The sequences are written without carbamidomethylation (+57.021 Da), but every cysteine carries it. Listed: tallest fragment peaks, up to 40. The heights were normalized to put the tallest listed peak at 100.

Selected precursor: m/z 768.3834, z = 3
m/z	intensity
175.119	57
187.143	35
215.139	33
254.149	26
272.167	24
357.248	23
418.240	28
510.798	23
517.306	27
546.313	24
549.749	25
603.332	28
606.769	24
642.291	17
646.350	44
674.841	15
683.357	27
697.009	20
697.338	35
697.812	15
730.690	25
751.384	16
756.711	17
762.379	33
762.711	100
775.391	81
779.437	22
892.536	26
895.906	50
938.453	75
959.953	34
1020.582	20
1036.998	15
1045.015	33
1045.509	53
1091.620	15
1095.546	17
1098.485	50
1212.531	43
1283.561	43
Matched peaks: 762.71 is prec-NH3+++ | 775.39 is y6 | 938.45 is y7 | 175.12 is y1 | 1045.51 is y17++ isotope | 1098.49 is y8 | 895.91 is y14++ | 646.35 is y5 | 1283.56 is y10 | 1212.53 is y9 | 697.34 is y17+++ isotope | 187.14 is a2 | 959.95 is y15++ | 1045.02 is y17++ | 762.38 is prec-H2O+++ | 215.14 is b2 | 418.24 is y3 | 603.33 is b11++ | 517.31 is y4 | 683.36 is b12++ | 254.15 is b3-H2O | 892.54 is b8 | 730.69 is y18+++ | 549.75 is y8++ | 606.77 is y9++ | 546.31 is b10++ | 510.80 is b9++ | 779.44 is b7 | 697.01 is y17+++ | 1020.58 is b9 | 642.29 is y10++ | 1095.55 is y18++ | 674.84 is b12-NH3++ | 1091.62 is b10 | 697.81 is y11-NH3++
Likeliest peptide: LTGIKHELQANCYEEVKDR
Probability: 99%
Calculated monoisotopic mass: 2302.1376 Da | Precursor error: -4.0 ppm | Share of listed intensity explained: 93% | Source protein: Cofilin 1, non-muscle (Cfl1, A0A8C2MXJ7) | Position in protein: 129-147 | Residues whose order the peaks leave open: G3-I4, H6-E7, K17-D18

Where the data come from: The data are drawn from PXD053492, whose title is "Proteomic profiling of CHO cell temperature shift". Sample organism: Cricetulus griseus. Sample details: strain: CHO-K1 (monoclonal antibody producing); material: cells; medium: SFM-II; treatment: 37 °C (no shift). The proteins underwent trypsin digestion. Spectra were recorded on Orbitrap Eclipse using HCD fragmentation.